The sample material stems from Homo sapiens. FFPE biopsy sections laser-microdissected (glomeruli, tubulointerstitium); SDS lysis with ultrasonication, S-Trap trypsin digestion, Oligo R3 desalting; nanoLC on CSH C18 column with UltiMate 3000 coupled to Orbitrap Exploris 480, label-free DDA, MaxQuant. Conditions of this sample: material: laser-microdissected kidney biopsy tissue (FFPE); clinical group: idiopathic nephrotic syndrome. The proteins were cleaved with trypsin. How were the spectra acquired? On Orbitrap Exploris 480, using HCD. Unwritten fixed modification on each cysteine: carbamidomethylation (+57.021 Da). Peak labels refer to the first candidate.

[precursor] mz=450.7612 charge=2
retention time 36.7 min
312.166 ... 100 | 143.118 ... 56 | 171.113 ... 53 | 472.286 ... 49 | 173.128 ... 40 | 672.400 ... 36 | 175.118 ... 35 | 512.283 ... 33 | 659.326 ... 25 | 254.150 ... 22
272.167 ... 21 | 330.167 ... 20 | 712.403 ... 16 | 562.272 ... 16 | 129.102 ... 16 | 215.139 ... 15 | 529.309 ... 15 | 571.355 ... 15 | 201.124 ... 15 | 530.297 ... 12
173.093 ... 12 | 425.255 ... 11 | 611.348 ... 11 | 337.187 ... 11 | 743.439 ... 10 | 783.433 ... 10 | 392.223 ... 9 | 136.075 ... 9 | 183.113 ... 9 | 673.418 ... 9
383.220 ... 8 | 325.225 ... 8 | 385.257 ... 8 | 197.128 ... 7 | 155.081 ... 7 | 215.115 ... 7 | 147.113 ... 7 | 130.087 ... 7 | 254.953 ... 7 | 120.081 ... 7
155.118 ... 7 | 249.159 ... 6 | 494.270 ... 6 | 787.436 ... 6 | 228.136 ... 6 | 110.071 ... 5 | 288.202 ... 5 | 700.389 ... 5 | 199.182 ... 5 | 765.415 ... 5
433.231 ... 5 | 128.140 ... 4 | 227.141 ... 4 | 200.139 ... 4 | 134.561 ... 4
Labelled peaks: 175.118 y1 +R, 272.167 y2 +P, 472.286 y4 +VT, 571.355 y5 +V, 700.389 y6 +E, 787.436 y7 +S, 201.124 b2 +IS, 330.167 b3 +E, 228.136 y4-NH3++, 183.113 b2-H2O, 611.348 b6-H2O, 173.128 a2
Sequence: ISEVVTPR
Match confidence: 99%
PTMs: none | Chemical formula: C39H69N11O13 | Matched intensity: 27% | Backbone bonds with an ion: 6 of 7 | Protein match: Complement factor B (CFB, P00751) | Protein positions: 672-679 | Order not fixed by the main ion series: V5-T6